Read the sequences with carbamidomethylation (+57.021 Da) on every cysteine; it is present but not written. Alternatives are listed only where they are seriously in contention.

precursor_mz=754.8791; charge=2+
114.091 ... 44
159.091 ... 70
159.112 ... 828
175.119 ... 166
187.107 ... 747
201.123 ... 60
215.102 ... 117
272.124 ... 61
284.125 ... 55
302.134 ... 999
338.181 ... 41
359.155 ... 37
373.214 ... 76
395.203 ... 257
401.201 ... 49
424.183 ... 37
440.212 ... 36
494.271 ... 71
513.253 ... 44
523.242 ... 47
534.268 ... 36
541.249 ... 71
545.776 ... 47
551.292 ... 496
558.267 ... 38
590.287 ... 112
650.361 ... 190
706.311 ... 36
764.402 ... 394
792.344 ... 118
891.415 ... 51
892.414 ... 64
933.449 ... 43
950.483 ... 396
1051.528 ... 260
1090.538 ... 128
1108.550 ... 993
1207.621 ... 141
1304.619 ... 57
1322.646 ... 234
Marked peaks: 175.12 y1 | 338.18 y2 | 395.20 y3 | 494.27 y4 | 551.29 y5 | 650.36 y6 | 764.40 y7 | 950.48 y8 | 1051.53 y9 | 1108.55 y10 | 1207.62 y11 | 1322.65 y12 | 187.11 b2 | 302.13 b3 | 401.20 b4 | 534.27 y5-17 | 933.45 y8-17 | 1090.54 y10-18 | 545.78 y10-18(2+) | 284.13 b3-18 | 440.21 b5-18 | 159.11 a2 | 215.10 int VD | 272.12 int DVG | 159.09 W immonium
Best candidate: SVDVGTWNVGVGYR - 99%
Mods: none; Calculated monoisotopic mass: 1507.7419 Da; Matched intensity: 88%; Bond coverage: 12 of 13; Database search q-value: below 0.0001; Observed mass: 1507.744 Da; Order not shown by the fragments: S1-V2

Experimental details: The protease here was trypsin. Acquisition: HCD on Q Exactive.